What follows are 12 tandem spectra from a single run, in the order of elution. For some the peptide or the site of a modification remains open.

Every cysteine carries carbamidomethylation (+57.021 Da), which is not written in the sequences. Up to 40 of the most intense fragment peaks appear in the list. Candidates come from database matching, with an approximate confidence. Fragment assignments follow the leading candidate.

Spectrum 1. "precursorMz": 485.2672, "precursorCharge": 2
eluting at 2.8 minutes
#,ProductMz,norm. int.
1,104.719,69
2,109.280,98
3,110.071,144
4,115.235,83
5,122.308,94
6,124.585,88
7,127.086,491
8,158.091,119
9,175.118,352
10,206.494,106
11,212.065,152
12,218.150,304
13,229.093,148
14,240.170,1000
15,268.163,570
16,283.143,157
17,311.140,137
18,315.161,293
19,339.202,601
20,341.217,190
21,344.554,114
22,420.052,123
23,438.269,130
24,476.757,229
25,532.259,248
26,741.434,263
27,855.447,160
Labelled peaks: 341.217 [y(3) +PPK] | 438.269 [y(4) +P] | 741.434 [y(6) +FR] | 229.093 [b(2) +NN] | 532.259 [b(4) +FR] | 315.161 [b(5)++ +P] | 212.065 [b(2)-NH3] | 476.757 [precursor-NH3++]
ID: NNFRPPPK 0.45

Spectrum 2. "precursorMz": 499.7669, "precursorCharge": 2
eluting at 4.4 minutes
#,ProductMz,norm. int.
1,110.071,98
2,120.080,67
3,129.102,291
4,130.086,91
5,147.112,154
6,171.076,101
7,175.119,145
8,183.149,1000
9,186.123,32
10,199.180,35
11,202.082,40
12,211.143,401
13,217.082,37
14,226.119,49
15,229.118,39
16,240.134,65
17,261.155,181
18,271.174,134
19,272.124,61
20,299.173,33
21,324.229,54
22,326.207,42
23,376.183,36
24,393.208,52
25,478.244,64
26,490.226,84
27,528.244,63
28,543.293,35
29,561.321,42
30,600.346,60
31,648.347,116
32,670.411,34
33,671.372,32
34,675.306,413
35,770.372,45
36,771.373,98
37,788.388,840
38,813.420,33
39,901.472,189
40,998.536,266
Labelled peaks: no ion series assigned
ID: unidentified

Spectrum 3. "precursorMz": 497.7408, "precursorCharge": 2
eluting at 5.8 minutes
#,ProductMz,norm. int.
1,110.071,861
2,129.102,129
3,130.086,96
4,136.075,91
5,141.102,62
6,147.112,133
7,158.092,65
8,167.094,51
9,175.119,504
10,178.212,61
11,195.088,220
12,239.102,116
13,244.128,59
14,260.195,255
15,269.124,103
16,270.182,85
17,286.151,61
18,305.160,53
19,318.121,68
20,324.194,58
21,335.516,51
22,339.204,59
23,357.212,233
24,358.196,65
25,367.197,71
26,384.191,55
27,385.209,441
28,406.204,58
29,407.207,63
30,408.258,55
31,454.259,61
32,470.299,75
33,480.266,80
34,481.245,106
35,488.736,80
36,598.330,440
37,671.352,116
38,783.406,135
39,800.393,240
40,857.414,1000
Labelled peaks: 175.119 [y(1) +R] | 671.352 [y(5)] | 800.393 [y(6) +E] | 857.414 [y(7) +G] | 195.088 [b(2) +HG] | 158.092 [y(1)-NH3] | 305.160 [y(2)-NH3] | 406.204 [y(3)-NH3] | 167.094 [a(2)] | 488.736 [precursor-H2O++] | 110.071 [imm. H]
ID: HGETFTFR 0.80

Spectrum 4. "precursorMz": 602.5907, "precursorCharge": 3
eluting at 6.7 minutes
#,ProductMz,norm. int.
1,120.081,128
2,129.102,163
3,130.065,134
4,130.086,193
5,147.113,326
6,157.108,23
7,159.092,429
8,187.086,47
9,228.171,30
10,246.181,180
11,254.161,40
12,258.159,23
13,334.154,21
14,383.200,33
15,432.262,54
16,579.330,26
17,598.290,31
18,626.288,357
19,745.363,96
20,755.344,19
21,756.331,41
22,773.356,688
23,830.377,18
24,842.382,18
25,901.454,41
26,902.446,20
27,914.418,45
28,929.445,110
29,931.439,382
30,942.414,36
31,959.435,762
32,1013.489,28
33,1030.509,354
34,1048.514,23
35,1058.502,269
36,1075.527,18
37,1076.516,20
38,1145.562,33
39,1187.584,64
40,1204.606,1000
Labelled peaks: no ion series assigned
ID: no confident match

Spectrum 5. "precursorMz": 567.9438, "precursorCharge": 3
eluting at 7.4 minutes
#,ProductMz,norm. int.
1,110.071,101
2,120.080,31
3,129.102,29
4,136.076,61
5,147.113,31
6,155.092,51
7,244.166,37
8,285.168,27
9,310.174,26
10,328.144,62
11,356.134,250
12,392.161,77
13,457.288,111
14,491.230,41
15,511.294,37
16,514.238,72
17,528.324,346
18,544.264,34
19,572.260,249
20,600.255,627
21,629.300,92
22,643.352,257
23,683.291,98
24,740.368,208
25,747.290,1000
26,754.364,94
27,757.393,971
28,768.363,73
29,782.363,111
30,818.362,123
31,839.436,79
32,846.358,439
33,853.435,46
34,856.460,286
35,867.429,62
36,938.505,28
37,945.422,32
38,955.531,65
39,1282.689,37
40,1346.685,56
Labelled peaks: no ion series assigned
ID: not identified

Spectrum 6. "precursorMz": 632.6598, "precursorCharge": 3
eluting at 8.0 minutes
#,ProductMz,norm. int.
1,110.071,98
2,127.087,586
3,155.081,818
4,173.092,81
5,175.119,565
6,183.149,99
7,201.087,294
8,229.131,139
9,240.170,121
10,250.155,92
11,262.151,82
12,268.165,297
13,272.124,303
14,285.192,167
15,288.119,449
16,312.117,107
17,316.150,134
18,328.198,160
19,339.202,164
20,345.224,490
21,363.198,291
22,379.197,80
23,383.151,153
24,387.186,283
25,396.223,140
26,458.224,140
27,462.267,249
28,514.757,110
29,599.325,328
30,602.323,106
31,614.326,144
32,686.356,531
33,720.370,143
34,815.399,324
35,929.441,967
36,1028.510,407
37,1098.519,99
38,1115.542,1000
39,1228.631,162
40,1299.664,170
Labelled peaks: no ion series assigned
ID: unknown

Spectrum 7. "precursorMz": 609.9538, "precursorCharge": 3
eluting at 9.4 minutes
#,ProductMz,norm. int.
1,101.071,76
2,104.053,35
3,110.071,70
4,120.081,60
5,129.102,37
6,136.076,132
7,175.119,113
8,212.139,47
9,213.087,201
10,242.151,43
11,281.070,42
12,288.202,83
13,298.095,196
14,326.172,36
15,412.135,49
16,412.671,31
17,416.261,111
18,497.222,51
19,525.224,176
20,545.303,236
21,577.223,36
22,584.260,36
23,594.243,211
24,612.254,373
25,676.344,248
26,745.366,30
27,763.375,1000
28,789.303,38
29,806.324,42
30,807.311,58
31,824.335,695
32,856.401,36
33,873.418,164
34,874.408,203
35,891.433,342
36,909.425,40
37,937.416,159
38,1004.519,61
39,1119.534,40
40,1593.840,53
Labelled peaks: no ion series assigned
ID: no reliable match

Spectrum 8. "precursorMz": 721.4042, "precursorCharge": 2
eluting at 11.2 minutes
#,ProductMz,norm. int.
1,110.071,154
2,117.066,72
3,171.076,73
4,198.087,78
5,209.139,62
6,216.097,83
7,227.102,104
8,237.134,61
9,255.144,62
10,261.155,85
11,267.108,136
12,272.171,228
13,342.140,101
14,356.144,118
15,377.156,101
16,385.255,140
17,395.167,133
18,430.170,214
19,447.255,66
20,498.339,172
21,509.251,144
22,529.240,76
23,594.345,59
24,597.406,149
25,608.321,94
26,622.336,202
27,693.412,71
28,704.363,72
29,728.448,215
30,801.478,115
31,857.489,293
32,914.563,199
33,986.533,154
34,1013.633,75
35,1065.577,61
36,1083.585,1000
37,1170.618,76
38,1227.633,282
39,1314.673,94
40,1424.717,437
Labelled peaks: no ion series assigned
ID: no confident match

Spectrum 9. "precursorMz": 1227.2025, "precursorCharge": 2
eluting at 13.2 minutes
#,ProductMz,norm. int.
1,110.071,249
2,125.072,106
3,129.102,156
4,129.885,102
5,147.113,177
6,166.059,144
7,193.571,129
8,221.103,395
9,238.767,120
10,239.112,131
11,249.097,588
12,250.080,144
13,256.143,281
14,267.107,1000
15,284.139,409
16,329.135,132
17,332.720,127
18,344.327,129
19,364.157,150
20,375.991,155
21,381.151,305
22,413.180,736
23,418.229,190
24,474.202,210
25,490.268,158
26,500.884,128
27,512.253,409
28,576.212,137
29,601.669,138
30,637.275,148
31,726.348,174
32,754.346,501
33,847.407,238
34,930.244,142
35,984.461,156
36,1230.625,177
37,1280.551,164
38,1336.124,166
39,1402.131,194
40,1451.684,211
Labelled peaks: no ion series assigned
ID: none found

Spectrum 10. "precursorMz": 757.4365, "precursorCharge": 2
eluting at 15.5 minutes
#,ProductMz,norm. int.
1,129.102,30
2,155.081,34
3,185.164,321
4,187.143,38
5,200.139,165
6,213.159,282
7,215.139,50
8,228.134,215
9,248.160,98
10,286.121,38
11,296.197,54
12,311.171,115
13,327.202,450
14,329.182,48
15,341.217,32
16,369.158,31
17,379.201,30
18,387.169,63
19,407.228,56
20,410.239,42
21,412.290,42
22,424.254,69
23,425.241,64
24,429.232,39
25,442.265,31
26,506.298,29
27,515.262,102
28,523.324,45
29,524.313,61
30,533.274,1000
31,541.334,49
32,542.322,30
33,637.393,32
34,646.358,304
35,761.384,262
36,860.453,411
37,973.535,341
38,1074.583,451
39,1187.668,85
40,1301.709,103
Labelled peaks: no ion series assigned
ID: no reliable match

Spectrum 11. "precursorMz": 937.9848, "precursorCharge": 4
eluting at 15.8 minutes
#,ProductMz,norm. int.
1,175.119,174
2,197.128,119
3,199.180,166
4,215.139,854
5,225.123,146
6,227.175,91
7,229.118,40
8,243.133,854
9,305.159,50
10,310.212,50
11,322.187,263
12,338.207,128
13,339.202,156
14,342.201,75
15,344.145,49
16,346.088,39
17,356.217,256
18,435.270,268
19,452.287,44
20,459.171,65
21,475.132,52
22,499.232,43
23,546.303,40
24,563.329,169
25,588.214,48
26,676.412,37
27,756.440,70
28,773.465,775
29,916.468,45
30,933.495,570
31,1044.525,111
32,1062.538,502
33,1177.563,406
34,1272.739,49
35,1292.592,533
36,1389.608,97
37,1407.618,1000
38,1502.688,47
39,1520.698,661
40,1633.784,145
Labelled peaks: no ion series assigned
ID: no reliable match
Seems to contain ions of: EIILDDDECPLQIFR/2 at m/z 938.46, with 175.119 [y(1)] | 243.133 [b(2)] | 322.187 [y(2)] | 356.217 [b(3)] | 435.270 [y(3)] | 563.329 [y(4)] | 676.412 [y(5)] | 773.465 [y(6)] | 933.495 [y(7)] | 1062.538 [y(8)] | 1177.563 [y(9)] | 1292.592 [y(10)] | 1407.618 [y(11)] | 1520.698 [y(12)] | 1633.784 [y(13)]

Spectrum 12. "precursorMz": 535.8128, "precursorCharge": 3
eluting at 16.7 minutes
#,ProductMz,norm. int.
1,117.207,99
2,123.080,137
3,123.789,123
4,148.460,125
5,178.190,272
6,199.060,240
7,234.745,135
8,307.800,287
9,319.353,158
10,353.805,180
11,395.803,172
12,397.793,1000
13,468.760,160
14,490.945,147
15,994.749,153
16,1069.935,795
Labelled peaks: no ion series assigned
ID: no confident match

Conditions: Sample details: material: cells. Digestion was done with trypsin. Measured on Orbitrap Fusion Lumos.